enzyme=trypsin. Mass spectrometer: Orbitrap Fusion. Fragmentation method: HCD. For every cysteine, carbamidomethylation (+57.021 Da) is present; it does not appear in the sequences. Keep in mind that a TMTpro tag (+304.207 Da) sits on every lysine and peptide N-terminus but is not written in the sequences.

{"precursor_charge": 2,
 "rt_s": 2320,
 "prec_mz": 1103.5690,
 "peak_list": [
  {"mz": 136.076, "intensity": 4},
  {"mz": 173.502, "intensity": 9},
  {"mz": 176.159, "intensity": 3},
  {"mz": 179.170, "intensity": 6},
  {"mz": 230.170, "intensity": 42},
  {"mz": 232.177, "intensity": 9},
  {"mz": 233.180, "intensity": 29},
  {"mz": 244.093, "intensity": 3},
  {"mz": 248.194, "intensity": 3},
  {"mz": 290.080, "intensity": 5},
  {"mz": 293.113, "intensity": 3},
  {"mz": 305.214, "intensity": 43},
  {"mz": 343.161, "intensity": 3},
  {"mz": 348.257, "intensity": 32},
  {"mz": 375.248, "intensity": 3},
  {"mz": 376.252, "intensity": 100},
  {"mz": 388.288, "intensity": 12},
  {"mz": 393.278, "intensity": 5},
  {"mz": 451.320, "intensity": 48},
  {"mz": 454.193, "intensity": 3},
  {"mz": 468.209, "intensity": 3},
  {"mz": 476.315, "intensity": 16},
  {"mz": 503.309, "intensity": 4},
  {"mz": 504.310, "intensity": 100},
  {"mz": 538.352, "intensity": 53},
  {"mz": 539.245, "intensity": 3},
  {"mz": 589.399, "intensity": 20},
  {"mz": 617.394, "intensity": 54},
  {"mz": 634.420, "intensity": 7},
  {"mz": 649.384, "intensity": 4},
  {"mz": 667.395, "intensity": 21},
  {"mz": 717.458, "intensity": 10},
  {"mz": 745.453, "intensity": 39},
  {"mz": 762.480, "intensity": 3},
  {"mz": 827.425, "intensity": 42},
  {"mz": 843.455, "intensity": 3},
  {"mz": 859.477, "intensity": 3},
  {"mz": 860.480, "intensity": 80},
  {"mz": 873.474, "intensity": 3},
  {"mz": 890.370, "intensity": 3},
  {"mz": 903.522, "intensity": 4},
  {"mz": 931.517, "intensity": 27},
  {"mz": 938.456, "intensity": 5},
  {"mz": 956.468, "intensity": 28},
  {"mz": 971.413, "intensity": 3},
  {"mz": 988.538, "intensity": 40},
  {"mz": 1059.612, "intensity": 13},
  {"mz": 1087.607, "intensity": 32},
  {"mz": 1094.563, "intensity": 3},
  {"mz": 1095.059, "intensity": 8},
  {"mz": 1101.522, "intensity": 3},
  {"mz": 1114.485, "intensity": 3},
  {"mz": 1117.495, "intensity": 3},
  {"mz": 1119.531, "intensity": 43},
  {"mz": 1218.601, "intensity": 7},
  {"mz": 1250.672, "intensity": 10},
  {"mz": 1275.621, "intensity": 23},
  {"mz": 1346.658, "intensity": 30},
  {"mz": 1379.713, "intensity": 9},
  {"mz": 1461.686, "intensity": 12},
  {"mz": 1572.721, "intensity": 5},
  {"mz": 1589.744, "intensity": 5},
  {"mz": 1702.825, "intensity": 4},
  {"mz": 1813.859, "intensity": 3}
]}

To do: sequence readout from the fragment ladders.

The 2+ precursor at m/z 1103.5690 corresponds to a neutral mass of 2205.123 Da.

With water plus a proton (19.018) as the starting point, the y ladder from the C-terminus reads:
y1 451.320: +432.302 = K(+304.21)
y2 538.352: +87.032 = S
y3 667.395: +129.043 = E
y4 827.425: +160.030 = C(+57.02)
y5 956.468: +129.043 = E
y6 1119.531: +163.063 = Y
y7 1218.601: +99.070 = V
y8 1275.621: +57.020 = G
y9 1346.658: +71.037 = A
y10 1461.686: +115.028 = D
y11 1589.744: +128.058 = Q
y12 1702.825: +113.081 = L/I
The whole peptide (MH+) lies 503.31 above the last y ion, matching a gap, perhaps A + Q, after taking off the terminal +304.21

b ladder, starting at 1.007 for a proton, read from the N-terminus:
b1 376.252: +375.245 = A with the terminal +304.21
b2 504.310: +128.058 = Q
b3 617.394: +113.084 = L/I
b4 745.453: +128.059 = Q
b5 860.480: +115.027 = D
b6 931.517: +71.037 = A
b7 988.538: +57.021 = G
b8 1087.607: +99.069 = V
b9 1250.672: +163.065 = Y
b10 1379.713: +129.041 = E

Spectrum assigned to AQLQDAGVYECESK (calc. 2205.123 Da). The ladders do not distinguish L from I.

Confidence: 0.99
Assignments:
mz,ion
136.076,Y immonium
244.093,int. QD
290.080,int. EC
293.113,int. YE
305.214,whole tag
343.161,int. DAGV
348.257,a1
376.252,b1
451.320,y1
476.315,a2
504.310,b2
538.352,y2
589.399,a3
617.394,b3
649.384,y3-H2O
667.395,y3
717.458,a4
745.453,b4
827.425,y4
843.455,b5-NH3
860.480,b5
903.522,a6
931.517,b6
938.456,y5-H2O
956.468,y5
988.538,b7
1059.612,a8
1087.607,b8
1094.563,precursor-H2O^2+
1095.059,precursor-NH3^2+
1101.522,y6-H2O
1119.531,y6
1218.601,y7
1250.672,b9
1275.621,y8
1346.658,y9
1379.713,b10
1461.686,y10
1572.721,y11-NH3
1589.744,y11
1702.825,y12
1813.859,y13-NH3